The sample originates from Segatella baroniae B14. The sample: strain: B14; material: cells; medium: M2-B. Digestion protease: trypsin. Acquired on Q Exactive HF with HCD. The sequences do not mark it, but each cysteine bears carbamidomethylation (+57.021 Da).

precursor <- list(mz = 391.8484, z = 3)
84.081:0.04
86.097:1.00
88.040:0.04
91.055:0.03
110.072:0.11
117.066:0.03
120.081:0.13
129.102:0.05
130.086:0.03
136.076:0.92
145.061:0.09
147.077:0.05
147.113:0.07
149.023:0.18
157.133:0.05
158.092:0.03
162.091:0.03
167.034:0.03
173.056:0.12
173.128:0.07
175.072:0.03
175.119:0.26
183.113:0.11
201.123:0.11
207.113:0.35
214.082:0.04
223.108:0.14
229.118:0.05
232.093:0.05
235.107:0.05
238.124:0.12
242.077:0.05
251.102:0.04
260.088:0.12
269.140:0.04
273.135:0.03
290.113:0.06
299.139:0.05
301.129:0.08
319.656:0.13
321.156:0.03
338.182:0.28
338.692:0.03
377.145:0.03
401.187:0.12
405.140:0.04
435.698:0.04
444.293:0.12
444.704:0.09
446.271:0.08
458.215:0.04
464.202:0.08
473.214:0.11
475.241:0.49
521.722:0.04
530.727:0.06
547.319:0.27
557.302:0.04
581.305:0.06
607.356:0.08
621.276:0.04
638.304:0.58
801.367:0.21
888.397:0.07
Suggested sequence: LDGSYYHYR, probability 0.99
Precursor mass error: -1.4 ppm
Intensity explained: 71%
Bond coverage: 8 of 8
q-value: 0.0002
From protein: Putative membrane protein (PBR_0437, D8DUF7)
Location: 723-731
Organism: Segatella baroniae
Neutral mass: 1172.523 Da
Stretches of unproven order: none
Identified fragments:
84.081:0.04 "unknown"
86.097:1.00 "imm L/I"
88.040:0.04 "imm D"
91.055:0.03 "unknown"
110.072:0.11 "imm H"
117.066:0.03 "int GS-CO"
120.081:0.13 "unknown"
129.102:0.05 "unknown"
130.086:0.03 "unknown"
136.076:0.92 "imm Y"
145.061:0.09 "int GS"
147.077:0.05 "unknown"
147.113:0.07 "unknown"
149.023:0.18 "unknown"
157.133:0.05 "unknown"
158.092:0.03 "y(1)-NH3"
162.091:0.03 "unknown"
167.034:0.03 "unknown"
173.056:0.12 "int DG"
173.128:0.07 "unknown"
175.072:0.03 "unknown"
175.119:0.26 "y(1)"
183.113:0.11 "unknown"
201.123:0.11 "a(2)"
207.113:0.35 "unknown"
214.082:0.04 "unknown"
223.108:0.14 "int SY-CO"
229.118:0.05 "b(2)"
232.093:0.05 "unknown"
235.107:0.05 "unknown"
238.124:0.12 "y(3)++"
242.077:0.05 "int DGS-H2O"
251.102:0.04 "int SY"
260.088:0.12 "int DGS"
269.140:0.04 "unknown"
273.135:0.03 "int YH-CO"
290.113:0.06 "unknown"
299.139:0.05 "unknown"
301.129:0.08 "int YH"
319.656:0.13 "y(4)++"
321.156:0.03 "y(2)-NH3"
338.182:0.28 "y(2)"
338.692:0.03 "unknown"
377.145:0.03 "unknown"
401.187:0.12 "y(5)++"
405.140:0.04 "unknown"
435.698:0.04 "y(6)-H2O++"
444.293:0.12 "unknown"
444.704:0.09 "y(6)++"
446.271:0.08 "unknown"
458.215:0.04 "y(3)-NH3"
464.202:0.08 "unknown"
473.214:0.11 "y(7)++"
475.241:0.49 "y(3)"
521.722:0.04 "y(8)-H2O++"
530.727:0.06 "y(8)++"
547.319:0.27 "unknown"
557.302:0.04 "unknown"
581.305:0.06 "unknown"
607.356:0.08 "unknown"
621.276:0.04 "y(4)-NH3"
638.304:0.58 "y(4)"
801.367:0.21 "y(5)"
888.397:0.07 "y(6)"